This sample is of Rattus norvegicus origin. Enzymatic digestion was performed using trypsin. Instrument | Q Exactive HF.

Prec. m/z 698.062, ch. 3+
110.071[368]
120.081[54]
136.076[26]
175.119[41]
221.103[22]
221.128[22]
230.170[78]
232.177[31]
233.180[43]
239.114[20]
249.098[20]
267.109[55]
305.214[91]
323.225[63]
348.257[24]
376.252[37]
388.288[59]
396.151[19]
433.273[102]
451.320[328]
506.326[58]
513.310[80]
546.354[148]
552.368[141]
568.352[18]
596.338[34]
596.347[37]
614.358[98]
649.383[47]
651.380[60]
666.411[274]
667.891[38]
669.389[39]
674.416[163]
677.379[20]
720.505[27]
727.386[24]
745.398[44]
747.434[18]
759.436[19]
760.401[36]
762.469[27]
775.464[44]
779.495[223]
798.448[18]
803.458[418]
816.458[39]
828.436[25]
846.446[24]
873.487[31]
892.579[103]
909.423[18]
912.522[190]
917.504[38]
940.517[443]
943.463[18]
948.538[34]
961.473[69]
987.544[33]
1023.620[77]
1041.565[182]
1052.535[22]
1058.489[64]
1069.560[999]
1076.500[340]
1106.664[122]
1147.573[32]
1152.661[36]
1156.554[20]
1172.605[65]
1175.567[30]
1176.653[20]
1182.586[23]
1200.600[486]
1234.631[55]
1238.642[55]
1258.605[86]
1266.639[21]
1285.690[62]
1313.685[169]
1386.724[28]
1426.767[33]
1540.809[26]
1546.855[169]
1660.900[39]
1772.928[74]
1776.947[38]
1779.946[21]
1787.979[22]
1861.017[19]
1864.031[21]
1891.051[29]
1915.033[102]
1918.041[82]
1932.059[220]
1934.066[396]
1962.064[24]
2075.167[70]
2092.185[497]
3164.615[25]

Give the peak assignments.
110.071 → imm H
239.114 → internal EH-CO
249.098 → internal EH-H2O
267.109 → internal EH
305.214 → intact tag
396.151 → internal EHE
433.273 → b1+
451.320 → y1+
546.354 → b2+
552.368 → y2+
649.383 → y3-NH3+
666.411 → y3+
674.416 → b3+
762.469 → y4-NH3+
775.464 → a4+
779.495 → y4+
803.458 → b4+
892.579 → y5+
912.522 → a5+
940.517 → b5+
1023.620 → y6+
1041.565 → a6+
1052.535 → b6-NH3+
1069.560 → b6+
1152.661 → y7+
1172.605 → a7+
1182.586 → b7-H2O+
1200.600 → b7+
1285.690 → a8+
1313.685 → b8+
1426.767 → b9+
1540.809 → b10+
2092.185 → precursor+

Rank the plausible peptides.
- [TMTpro]-QLQEHEMLLNTK[TMTpro]	secure